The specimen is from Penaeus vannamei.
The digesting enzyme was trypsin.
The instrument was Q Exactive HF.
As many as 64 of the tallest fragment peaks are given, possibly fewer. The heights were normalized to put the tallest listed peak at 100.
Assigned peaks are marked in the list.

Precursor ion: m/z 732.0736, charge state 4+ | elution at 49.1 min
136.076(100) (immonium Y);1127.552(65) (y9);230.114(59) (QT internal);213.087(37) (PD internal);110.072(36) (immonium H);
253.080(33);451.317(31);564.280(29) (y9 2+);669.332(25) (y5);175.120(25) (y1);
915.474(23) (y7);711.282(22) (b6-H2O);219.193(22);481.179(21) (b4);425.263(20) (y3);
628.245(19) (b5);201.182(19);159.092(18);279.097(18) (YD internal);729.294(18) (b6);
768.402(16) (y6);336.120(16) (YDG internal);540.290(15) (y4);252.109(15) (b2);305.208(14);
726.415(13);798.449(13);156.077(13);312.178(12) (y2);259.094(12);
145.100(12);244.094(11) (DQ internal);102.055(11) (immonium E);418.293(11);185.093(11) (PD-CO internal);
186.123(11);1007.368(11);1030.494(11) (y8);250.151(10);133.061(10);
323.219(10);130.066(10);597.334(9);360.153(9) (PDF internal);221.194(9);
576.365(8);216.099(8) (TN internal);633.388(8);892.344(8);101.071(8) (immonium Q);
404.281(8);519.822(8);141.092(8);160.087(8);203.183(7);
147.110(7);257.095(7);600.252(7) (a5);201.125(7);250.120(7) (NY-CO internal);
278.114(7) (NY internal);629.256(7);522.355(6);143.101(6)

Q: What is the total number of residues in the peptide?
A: 24 residues long.

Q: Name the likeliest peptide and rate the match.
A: HNNDFTYDQTNYDGLPDFVEDLHR (99%)